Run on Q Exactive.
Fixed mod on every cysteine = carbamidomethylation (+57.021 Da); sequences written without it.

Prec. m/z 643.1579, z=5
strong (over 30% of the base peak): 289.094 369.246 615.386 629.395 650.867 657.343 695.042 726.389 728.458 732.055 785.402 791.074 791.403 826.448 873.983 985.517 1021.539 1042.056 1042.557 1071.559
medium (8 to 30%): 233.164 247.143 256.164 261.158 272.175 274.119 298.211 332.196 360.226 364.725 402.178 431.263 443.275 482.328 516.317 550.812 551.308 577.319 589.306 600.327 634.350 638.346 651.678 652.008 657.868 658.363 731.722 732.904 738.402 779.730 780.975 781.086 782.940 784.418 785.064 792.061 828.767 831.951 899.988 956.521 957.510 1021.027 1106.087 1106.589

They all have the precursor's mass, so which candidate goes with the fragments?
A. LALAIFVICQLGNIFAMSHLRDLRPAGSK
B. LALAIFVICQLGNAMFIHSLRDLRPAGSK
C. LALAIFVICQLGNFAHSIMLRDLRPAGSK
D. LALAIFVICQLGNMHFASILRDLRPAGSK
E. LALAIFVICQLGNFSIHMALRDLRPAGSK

The answer is LALAIFVICQLGNFSIHMALRDLRPAGSK, option E.

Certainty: very strong, 99%
Annotated peaks: 256.164 is int(ALA); 298.211 is b(3)+; 332.196 is int(AIF); 360.226 is int(IFV); 364.725 is y(7)++; 369.246 is b(4)+; 402.178 is int(ICQ); 431.263 is int(AIFV); 482.328 is b(5)+; 551.308 is y(15)+++; 600.327 is y(16)+++; 629.395 is b(6)+; 638.346 is y(17)+++; 657.343 is y(18)+++; 657.868 is y(12)++; 658.363 is y(12)++ M+1; 695.042 is y(19)+++; 726.389 is y(13)++; 728.458 is b(7)+; 782.940 is y(14)++; 791.074 is y(21)+++; 791.403 is y(21)+++ M+1; 826.448 is y(15)++; 828.767 is b(22)+++; 899.988 is y(16)++; 985.517 is y(18)++; 1042.056 is y(19)++; 1042.557 is y(19)++ M+1; 1106.087 is y(20)++; 1106.589 is y(20)++ M+1